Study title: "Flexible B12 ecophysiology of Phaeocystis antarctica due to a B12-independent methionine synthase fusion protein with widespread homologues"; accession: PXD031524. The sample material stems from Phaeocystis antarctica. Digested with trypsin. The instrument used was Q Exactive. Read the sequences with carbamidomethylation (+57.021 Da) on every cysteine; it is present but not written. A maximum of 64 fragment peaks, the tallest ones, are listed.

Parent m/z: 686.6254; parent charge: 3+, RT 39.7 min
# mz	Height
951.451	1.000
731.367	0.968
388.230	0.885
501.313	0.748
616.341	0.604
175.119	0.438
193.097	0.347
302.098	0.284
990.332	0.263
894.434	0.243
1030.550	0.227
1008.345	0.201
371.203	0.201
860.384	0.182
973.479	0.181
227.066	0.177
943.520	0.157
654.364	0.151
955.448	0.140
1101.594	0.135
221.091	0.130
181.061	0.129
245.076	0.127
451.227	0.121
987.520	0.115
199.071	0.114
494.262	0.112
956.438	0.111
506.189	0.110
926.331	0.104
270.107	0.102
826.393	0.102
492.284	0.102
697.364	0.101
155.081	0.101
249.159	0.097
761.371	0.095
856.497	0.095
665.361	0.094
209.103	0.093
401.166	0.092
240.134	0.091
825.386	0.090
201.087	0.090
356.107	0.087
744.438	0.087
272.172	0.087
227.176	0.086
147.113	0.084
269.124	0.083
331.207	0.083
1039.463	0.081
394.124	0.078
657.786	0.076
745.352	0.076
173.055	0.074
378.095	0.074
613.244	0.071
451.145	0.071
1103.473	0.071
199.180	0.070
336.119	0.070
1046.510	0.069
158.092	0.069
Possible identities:
#1 EDEEKM(ox)DDVGYDDIGGVR (0.99)
Mods: oxidation on M6
Chemical formula: C83H128N22O37S
Bonds covered: 10 of 17
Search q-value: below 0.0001
Measured neutral mass: 2056.854 Da
Fragment ions:
y(1)-NH3: 158.092
y(1): 175.119
int. GY-CO: 193.097
int. GY: 221.091
b(2)-H2O: 227.066
b(2): 245.076
y(3): 331.207
int. GYD: 336.119
b(3)-H2O: 356.107
y(4)-NH3: 371.203
int. M(ox)DD: 378.095
y(4): 388.230
int. YDD: 394.124
int. DDIG: 401.166
int. GYDD: 451.145
y(5): 501.313
int. KM(ox)DD: 506.189
b(5)-H2O: 613.244
y(6): 616.341
y(7): 731.367
y(8): 894.434
y(9): 951.451
b(8)-H2O: 990.332
b(8): 1008.345